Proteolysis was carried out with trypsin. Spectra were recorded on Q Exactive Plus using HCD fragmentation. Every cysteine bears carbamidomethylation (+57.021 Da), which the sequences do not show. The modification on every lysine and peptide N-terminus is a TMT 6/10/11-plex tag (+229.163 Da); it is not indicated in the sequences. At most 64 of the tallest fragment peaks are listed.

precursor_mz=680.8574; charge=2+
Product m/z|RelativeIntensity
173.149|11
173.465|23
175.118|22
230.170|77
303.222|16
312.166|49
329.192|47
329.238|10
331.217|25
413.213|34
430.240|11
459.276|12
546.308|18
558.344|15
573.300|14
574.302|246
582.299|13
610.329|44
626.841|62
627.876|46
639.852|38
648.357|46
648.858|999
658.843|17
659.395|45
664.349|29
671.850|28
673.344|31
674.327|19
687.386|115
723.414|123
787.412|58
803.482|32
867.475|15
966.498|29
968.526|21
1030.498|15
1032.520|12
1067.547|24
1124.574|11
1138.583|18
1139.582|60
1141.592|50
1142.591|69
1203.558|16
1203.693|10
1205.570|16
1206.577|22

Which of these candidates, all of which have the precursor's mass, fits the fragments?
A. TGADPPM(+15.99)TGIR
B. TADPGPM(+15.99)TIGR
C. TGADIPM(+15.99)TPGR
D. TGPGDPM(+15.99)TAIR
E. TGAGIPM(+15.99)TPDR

C (TGADIPM(+15.99)TPGR). The b and y ions that match come to 6 for A, 3 for B, 11 for C, 3 for D and 4 for E.

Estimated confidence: 99%
Peaks accounted for: 175.12 -> y1 | 230.17 -> tag ion | 303.22 -> a1 | 312.17 -> y3-NH3 | 329.19 -> y3 | 331.22 -> b1 | 413.21 -> y4-NH3 | 430.24 -> y4 | 459.28 -> b3 | 546.31 -> a4 | 574.30 -> b4 | 610.33 -> y6-CH4SO | 648.86 -> precursor-CH4SO^2 | 659.40 -> a5 | 671.85 -> precursor-H2O^2 | 674.33 -> y6 | 687.39 -> b5 | 723.41 -> y7-CH4SO | 787.41 -> y7 | 867.48 -> b7-CH4SO | 966.50 -> y10-CH4SO | 968.53 -> b8-CH4SO | 1030.50 -> y10 | 1032.52 -> b8